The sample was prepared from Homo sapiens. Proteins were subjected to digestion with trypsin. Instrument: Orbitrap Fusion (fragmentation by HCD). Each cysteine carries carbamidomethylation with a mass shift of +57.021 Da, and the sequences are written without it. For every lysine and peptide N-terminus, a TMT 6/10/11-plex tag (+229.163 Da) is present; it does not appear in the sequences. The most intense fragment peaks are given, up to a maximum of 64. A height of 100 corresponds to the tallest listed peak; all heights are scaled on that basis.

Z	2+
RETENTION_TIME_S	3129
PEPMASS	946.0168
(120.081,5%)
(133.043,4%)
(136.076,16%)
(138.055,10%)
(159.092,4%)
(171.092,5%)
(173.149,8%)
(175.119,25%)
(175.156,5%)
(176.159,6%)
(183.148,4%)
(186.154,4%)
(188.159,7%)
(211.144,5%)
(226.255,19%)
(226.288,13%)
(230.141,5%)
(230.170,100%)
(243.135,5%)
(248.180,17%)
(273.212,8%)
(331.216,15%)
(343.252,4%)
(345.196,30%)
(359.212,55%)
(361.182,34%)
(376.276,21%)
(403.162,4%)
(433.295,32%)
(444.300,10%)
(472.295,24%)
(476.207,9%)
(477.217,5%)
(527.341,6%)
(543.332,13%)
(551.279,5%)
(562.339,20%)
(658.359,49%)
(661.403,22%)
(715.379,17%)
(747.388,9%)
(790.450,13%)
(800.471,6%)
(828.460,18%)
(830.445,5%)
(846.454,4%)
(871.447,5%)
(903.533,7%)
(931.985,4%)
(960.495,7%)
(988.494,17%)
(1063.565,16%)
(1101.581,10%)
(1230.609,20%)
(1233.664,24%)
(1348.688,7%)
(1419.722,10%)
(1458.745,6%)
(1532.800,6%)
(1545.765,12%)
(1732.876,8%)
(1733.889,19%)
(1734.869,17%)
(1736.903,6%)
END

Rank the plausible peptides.
EIADGLCLEVEGK
How sure: firm, 99%
Other possibilities: nothing close

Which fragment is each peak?
376.276 (y1 +K), 433.295 (y2 +G), 562.339 (y3 +E), 661.403 (y4 +V), 790.450 (y5 +E), 903.533 (y6 +L), 1063.565 (y7 +C), 1233.664 (y9 +GL), 1348.688 (y10 +D), 1419.722 (y11 +A), 1532.800 (y12 +I), 359.212 (b1 +E), 472.295 (b2 +I), 543.332 (b3 +A), 658.359 (b4 +D), 715.379 (b5 +G), 828.460 (b6 +L), 988.494 (b7 +C), 1101.581 (b8 +L), 1230.609 (b9 +E), 1458.745 (b11 +VE), 331.216 (a1), 444.300 (a2), 800.471 (a6), 960.495 (a7), 243.135 (LE internal), 403.162 (CLE internal), 133.043 (imm. C(cam)), 230.170 (whole tag)

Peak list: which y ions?
y1, y2, y3, y4, y5, y6, y7, y9, y10, y11 and y12.

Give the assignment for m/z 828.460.
For m/z 828.460, the assignment is b6: the first 6 residues (EIADGL), charge 1+.

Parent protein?
Translationally-controlled tumor protein (TPT1, P13693), residues 22 to 34.

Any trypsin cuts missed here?
The peptide contains none.